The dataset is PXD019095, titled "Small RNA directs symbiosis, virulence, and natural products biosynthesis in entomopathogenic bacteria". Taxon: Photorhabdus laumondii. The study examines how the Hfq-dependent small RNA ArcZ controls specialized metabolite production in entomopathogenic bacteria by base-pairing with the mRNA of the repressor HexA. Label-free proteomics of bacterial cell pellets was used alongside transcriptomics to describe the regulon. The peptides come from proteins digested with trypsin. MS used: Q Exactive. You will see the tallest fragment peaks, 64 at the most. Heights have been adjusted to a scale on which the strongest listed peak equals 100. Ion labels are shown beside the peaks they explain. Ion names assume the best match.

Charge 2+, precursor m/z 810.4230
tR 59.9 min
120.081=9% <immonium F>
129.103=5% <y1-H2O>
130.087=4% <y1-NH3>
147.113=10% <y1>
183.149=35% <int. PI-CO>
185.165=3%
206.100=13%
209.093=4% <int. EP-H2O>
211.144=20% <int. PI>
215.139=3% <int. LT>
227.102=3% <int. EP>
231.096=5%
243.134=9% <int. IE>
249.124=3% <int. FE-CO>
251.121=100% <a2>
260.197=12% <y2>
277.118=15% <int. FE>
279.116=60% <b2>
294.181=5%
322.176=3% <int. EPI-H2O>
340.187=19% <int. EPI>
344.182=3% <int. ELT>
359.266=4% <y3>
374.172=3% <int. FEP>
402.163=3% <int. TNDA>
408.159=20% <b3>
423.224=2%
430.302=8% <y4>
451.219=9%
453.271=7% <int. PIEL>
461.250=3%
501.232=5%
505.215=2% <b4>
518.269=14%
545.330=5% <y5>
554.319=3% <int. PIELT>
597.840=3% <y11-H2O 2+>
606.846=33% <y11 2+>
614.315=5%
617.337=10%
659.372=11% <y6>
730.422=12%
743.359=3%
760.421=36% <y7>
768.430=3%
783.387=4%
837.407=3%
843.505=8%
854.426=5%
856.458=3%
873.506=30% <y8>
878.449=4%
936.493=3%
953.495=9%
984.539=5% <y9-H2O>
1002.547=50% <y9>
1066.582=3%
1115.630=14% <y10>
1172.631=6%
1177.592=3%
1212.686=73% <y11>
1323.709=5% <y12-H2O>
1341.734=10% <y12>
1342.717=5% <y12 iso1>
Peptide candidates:
#1 MFEPIELTNDAVIK	99%
PTMs: none
Elemental formula: C73H118N16O23S
Theoretical neutral mass: 1618.8276 Da
Precursor error: +2.3 ppm
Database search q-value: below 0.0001
Protein match: Cell division protein FtsZ (ftsZ, A0A6L9JQG4)
Protein positions: 1-14
Species: Photorhabdus laumondii
Order not fixed by the main ion series: M1-F2